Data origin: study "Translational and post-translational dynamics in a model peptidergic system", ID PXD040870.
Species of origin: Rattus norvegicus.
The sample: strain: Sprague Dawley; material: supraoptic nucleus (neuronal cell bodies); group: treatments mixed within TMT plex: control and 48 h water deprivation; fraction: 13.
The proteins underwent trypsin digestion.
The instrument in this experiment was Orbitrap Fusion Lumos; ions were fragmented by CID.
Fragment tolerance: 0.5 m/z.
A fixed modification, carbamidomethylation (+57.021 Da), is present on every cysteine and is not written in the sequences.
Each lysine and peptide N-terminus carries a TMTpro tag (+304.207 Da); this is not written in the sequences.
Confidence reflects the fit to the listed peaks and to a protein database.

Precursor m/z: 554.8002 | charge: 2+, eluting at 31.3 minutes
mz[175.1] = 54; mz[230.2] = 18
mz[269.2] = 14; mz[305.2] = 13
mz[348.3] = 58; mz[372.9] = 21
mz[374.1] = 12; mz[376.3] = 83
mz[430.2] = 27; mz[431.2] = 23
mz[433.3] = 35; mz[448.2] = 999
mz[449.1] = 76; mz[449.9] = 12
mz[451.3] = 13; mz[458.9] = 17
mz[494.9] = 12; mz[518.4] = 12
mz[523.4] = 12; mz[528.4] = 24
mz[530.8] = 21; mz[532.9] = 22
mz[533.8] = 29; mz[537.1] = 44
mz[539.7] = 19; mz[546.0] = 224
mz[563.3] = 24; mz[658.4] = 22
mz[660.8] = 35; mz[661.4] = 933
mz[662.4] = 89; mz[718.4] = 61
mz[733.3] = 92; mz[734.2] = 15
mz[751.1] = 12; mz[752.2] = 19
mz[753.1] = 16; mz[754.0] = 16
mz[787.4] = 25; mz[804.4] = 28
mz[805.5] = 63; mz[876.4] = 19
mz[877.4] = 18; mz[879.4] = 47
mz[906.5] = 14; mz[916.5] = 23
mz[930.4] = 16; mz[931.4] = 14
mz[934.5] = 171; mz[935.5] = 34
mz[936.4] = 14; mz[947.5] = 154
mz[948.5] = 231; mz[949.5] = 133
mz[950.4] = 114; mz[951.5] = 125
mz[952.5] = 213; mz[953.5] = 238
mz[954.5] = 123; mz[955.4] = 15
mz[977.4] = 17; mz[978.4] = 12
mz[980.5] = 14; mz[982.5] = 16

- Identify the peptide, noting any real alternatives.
  AGLDGSER
Posterior probability: 0.98

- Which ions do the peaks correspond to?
  y1: 175.1
a1: 348.3
b1: 376.3
y4-18: 430.2
b2: 433.3
y4: 448.2
y4 13C: 449.1
b3-18: 528.4
p-18^2+: 546.0
y5: 563.3
y6-18: 658.4
b4: 661.4
b4 13C: 662.4
b5: 718.4
y7: 733.3
y7 13C: 734.2
b6-18: 787.4
b6: 805.5
b7-18: 916.5
b7: 934.5
b7 13C: 935.5

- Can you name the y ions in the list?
  y1, y4, y5 and y7.

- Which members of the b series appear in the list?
  b1, b2, b4, b5, b6 and b7.

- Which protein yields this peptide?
  Nidogen-2 (Nid2, B5DFC9), residues 1234 to 1241.